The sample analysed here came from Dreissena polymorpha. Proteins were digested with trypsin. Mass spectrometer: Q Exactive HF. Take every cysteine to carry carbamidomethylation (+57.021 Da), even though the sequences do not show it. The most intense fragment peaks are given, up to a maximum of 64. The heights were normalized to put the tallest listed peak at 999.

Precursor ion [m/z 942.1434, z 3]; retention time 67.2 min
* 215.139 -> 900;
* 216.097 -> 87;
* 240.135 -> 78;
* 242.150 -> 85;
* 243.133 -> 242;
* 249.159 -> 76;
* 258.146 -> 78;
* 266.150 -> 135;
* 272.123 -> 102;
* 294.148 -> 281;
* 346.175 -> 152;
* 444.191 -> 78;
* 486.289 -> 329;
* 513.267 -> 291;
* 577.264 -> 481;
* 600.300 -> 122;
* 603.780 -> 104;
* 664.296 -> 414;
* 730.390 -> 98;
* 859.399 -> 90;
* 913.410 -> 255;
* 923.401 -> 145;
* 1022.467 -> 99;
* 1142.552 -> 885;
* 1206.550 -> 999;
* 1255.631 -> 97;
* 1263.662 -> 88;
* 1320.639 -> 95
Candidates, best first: {"EISQEKKDAIYSILPSVCVSPADM[+15.9949]K": "90%"}
Mods: oxidation on M24 | Molecular formula: C122H202N30O42S2 | Calculated mass: 2823.4034 Da | Error: +1.7 ppm | Explained intensity: 79% | Organism: Dreissena polymorpha | Stretches of unproven order: E1-I2, S3-L14, P15-S16, C18-V19, P21-D23, M24-K25
Identified fragments: 215.139 a2; 216.097 int(SQ); 240.135 int(EK-H2O); 243.133 b2; 258.146 int(EK); 294.148 y2; 444.191 int(PSVC); 513.267 y5-CH4SO; 577.264 y5; 600.300 y6-CH4SO; 603.780 y11++; 664.296 y6; 859.399 y8-CH4SO; 923.401 y8; 1022.467 y9; 1142.552 y11-CH4SO; 1206.550 y11; 1255.631 y12-CH4SO